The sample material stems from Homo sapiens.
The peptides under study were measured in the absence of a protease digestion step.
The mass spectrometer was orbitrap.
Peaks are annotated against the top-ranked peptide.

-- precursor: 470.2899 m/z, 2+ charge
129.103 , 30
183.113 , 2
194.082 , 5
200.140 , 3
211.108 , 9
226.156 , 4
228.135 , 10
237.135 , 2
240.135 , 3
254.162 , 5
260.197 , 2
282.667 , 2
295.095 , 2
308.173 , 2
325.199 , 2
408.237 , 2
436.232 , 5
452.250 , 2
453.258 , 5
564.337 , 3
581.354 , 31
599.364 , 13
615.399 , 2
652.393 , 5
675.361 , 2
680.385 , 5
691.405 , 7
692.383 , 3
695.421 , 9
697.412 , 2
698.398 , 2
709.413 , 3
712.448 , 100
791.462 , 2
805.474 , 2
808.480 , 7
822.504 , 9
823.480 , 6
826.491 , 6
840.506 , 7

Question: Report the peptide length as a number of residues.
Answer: Its length is 8 residues.

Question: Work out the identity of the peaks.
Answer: 200.140 a2 | 211.108 b2-NH3 | 228.135 b2 | 254.162 int(PR) | 260.197 y2 | 325.199 int(PRA) | 453.258 int(QPRA) | 581.354 int(PRAQK) | 615.399 y5 | 652.393 a6 | 680.385 b6 | 695.421 y6-NH3 | 712.448 y6 | 808.480 b7 | 823.480 y7-NH3 | 840.506 y7

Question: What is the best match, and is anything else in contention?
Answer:
1. VQPRAQKI, 0.99

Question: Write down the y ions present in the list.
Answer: y2, y5, y6 and y7.